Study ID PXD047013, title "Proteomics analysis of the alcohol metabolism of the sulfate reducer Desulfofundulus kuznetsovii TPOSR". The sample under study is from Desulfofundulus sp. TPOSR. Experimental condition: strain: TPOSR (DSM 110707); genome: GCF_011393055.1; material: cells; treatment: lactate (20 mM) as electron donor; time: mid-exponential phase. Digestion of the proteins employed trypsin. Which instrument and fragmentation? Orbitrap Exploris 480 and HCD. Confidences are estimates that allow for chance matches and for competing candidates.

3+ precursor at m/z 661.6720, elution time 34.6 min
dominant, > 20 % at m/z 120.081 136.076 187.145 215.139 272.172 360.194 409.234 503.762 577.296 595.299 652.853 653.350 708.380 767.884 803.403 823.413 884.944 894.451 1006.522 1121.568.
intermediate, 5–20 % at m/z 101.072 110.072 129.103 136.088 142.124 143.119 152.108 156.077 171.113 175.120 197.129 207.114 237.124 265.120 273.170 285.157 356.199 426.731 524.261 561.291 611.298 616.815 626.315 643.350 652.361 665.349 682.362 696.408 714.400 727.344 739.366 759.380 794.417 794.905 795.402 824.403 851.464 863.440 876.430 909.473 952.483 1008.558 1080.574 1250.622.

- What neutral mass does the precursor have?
  The neutral mass is 1981.994 Da, from (m/z − 1.00728) × 3.

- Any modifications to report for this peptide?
  No.

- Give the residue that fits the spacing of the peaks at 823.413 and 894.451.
  The difference is 71.038, which corresponds to alanine (A), residue mass 71.037.

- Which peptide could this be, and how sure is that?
  * LTYAGNLENLADLADHPR - confident, 99%

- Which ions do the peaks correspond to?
  - 175.12: y1
- 272.17: y2
- 409.23: y3
- 524.26: y4
- 595.30: y5
- 708.38: y6
- 823.41: y7
- 894.45: y8
- 1121.57: y10
- 561.29: y10(2+)
- 1250.62: y11
- 682.36: y12(2+)
- 739.37: y13(2+)
- 767.88: y14(2+)
- 803.40: y15(2+)
- 884.94: y16(2+)
- 215.14: b2
- 876.43: y8-18
- 616.82: y11-18(2+)
- 759.38: y14-17(2+)
- 794.91: y15-17(2+)
- 197.13: b2-18
- 360.19: b3-18
- 187.15: a2
- 237.12: internal-TY-28
- 265.12: internal-TY
- 285.16: internal-GNL
- 110.07: imm. H
- 136.08: imm. Y
- 795.40: y15-17(2+) 13C

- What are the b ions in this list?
  b2.

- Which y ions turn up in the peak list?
  y1, y2, y3, y4, y5, y6, y7, y8, y10, y11, y12, y13, y14, y15 and y16.

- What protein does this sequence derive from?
  dTDP-glucose 4,6-dehydratase (SAMN02745219_01296, A0A1M6EVK8, Desulfofundulus thermosubterraneus), residues 35 to 52.

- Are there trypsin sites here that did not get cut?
  None present.